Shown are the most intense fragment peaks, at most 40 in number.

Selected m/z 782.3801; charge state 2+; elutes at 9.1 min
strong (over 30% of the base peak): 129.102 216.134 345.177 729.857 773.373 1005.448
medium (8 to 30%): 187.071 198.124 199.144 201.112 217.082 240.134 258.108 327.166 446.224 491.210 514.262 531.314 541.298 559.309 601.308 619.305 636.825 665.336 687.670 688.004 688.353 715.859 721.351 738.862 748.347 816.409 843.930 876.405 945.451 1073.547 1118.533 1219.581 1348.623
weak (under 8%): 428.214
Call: SKETIEQEKQAGES - 99%
PTMs: none | Elemental formula: C63H106N18O28 | Explained intensity: 77% | Measured neutral mass: 1562.746 Da
Ion assignments: b2 = 216.134 | b13^2 = 729.857 | b3 = 345.177 | precursor-H2O^2 = 773.373 | y9 = 1005.448 | b5 = 559.309 | y11 = 1219.581 | y12 = 1348.623 | b11^2 = 636.825 | int(GE) = 187.071 | y6 = 619.305 | b4 = 446.224 | y7 = 748.347 | b5-H2O = 541.298 | y2-H2O = 217.082 | b6 = 688.353 | int(EQ) = 258.108 | b3-H2O = 327.166 | y8 = 876.405 | y10 = 1118.533 | b10^2 = 601.308 | a5 = 531.314 | b9 = 1073.547 | b8 = 945.451 | b2-H2O = 198.124 | y13^2 = 738.862 | int(QEKQ) = 514.262 | y5 = 491.210 | b13-NH3^2 = 721.351 | b12^2 = 665.336 | b7 = 816.409 | b4-H2O = 428.214

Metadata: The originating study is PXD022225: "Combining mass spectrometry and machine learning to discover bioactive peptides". The sample under study is from Mus musculus. Recorded for this sample: material: brain; strain: C57BL/KS; genotype: Lepr db/+; health: lean control; time: age 15 weeks. Digestion protocol: none (no protease). Which fragmentation method? HCD.